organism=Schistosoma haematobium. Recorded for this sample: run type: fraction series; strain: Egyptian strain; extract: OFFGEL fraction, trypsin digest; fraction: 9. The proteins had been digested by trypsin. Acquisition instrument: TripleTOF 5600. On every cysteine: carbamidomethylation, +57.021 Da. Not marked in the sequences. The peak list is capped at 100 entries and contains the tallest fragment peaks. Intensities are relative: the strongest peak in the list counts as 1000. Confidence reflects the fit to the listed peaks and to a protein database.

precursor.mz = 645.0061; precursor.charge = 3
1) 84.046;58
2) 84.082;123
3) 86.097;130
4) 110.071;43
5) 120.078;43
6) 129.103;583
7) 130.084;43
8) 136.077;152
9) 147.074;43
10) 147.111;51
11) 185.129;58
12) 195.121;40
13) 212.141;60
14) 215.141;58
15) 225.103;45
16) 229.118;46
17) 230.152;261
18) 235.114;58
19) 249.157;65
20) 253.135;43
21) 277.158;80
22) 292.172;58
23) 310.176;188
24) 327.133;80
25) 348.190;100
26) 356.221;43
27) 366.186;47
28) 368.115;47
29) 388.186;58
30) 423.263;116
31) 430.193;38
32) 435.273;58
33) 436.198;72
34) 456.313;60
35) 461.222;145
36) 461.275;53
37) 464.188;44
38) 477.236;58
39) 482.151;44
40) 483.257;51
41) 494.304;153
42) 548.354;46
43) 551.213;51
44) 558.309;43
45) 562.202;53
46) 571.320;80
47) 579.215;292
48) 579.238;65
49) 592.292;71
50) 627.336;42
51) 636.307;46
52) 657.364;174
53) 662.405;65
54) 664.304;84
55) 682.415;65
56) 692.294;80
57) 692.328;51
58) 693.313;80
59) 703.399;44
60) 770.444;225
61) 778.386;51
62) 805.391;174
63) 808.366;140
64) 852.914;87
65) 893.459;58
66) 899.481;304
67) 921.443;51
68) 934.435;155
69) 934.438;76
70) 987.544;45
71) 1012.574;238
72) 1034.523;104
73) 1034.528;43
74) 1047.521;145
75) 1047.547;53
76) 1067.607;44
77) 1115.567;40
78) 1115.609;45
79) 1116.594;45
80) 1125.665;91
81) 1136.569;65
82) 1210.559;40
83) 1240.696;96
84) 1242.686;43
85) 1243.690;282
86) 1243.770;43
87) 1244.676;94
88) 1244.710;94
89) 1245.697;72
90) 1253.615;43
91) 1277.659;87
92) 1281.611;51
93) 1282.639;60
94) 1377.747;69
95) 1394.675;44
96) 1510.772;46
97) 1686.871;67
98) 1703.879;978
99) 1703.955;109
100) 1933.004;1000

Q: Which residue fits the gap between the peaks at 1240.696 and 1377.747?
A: Gap: 137.051 | Match: histidine (H) | Residue mass: 137.059

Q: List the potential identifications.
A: {"TKPNDHDLLELYALYK": "99%"}

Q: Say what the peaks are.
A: 1933.004 [precursor], 1703.879 [y14], 129.103 [y1-H2O], 899.481 [y7], 579.215 [int. PNDHD], 230.152 [b2], 1012.574 [y8], 770.444 [y6], 310.176 [y2], 657.364 [y5], 494.304 [y4], 136.077 [imm. Y], 461.222 [b8++], 808.366 [b7], 86.097 [imm. L/I], 84.082 [imm. K-NH3], 423.263 [y3], 1240.696 [y10], 1125.665 [y9], 327.133 [int. PND], 1377.747 [y11], 1686.871 [y14-NH3], 212.141 [b2-H2O], 84.046 [imm. E-H2O], 477.236 [int. ELYA], 461.275 [int. LYAL], 147.111 [y1], 921.443 [b8], 1510.772 [b13], 464.188 [int. PNDH], 110.071 [imm. H], 356.221 [int. LLE], 1034.528 [b9]

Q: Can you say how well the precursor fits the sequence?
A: Using the theoretical m/z of 645.0070, one obtains an error of -1.5 ppm.

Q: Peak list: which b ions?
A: b2, b7, b8, b9 and b13.

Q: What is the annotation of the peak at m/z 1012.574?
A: m/z 1012.574 corresponds to y8, i.e. the last 8 residues (LELYALYK), charge 1+.